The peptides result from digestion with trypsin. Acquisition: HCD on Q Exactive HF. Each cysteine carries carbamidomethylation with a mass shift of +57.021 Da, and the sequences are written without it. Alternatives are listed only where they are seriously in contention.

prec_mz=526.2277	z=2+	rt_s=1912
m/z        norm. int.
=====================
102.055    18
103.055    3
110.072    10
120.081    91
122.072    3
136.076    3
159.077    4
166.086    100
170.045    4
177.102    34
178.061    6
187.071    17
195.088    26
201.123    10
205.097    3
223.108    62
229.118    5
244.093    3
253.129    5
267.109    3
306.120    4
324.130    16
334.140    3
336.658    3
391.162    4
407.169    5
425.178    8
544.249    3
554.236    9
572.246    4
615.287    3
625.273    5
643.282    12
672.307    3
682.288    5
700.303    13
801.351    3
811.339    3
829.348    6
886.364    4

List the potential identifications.
GHETFAGEGF, 99%

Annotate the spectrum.
166.086 = y1, 223.108 = y2, 195.088 = b2, 324.130 = b3, 425.178 = b4, 572.246 = b5, 643.282 = b6, 700.303 = b7, 829.348 = b8, 886.364 = b9, 205.097 = y2-H2O, 334.140 = y3-H2O, 391.162 = y4-H2O, 306.120 = b3-H2O, 407.169 = b4-H2O, 554.236 = b5-H2O, 625.273 = b6-H2O, 682.288 = b7-H2O, 811.339 = b8-H2O, 544.249 = a5, 615.287 = a6, 672.307 = a7, 801.351 = a8, 159.077 = internal-GE-CO, 187.071 = internal-GE, 244.093 = internal-GEG, 267.109 = internal-HE, 102.055 = imm(E), 110.072 = imm(H), 120.081 = imm(F)

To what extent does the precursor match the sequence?
Error in ppm: +0.2 (calculated m/z 526.2276).

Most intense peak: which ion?
The m/z 166.086 peak is y1, meaning the last residue (F), charge 1+.

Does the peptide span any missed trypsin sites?
None.

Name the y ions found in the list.
y1 and y2.